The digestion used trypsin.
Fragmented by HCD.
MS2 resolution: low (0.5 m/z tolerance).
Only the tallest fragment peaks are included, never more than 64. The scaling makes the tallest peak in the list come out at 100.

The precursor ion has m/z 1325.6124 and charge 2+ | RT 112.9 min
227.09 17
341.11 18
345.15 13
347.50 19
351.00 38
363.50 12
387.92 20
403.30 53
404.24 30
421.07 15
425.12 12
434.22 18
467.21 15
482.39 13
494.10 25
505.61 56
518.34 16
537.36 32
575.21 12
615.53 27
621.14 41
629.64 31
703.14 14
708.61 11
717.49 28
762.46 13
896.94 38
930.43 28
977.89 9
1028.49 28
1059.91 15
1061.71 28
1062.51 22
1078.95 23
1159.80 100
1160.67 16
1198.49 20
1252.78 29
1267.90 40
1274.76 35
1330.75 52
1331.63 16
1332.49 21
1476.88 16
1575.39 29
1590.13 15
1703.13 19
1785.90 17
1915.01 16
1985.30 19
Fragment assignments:
403.30	y(3) +EVR
518.34	y(4) +D
575.21	y(5) +G
717.49	y(7) +AA
1159.80	y(11)
1476.88	y(14) +FGI
1590.13	y(15) +L
1703.13	y(16) +I
1915.01	y(18) +PD
621.14	b(6)
1061.71	b(10)
341.11	b(4)-H2O
930.43	b(9)-H2O
1062.51	b(10) M+1
1160.67	y(11) M+1
Best match: EATGFDDPDILFGITPDEAAGDEVR
Certainty: 90%
Runners-up: none in contention
PTMs: none | Monoisotopic mass: 2649.2082 Da | Precursor error: +0.8 ppm | Matched intensity: 34% | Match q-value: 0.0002 | Protein: Cell division protein FtsZ (ftsZ, Q9RWN5) | Taxon: Deinococcus radiodurans | Measured neutral mass: 2649.210 Da | Order taken from the database: E1-D6, P8-D9, F12-I14, T15-E18, E23-R25